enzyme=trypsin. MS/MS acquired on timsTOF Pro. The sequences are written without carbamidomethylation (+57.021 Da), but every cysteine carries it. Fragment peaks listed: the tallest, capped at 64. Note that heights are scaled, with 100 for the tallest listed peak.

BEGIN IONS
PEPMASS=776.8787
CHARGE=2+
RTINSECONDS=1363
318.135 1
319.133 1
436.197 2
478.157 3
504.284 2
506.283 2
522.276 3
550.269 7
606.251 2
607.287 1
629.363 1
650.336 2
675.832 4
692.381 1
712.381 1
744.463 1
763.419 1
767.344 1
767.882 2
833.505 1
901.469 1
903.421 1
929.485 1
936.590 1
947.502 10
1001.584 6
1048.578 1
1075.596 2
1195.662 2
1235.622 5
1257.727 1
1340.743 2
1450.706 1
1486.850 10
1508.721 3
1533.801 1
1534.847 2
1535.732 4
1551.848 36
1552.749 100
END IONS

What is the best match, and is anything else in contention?
1) TTDCKPSITLSDSK (high)

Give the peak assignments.
318.14 is b3, 436.20 is y4, 478.16 is b4, 550.27 is b10-H2O++, 606.25 is b5, 650.34 is y6, 675.83 is y12++, 763.42 is y7, 767.88 is p-H2O++, 903.42 is b8, 929.49 is y9-H2O, 947.50 is y9, 1075.60 is y10, 1235.62 is y11, 1552.75 is p

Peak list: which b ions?
b3, b4, b5 and b8.

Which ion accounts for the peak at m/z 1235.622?
The signal at m/z 1235.622 corresponds to y11, namely the last 11 residues (CKPSITLSDSK), charge 1+.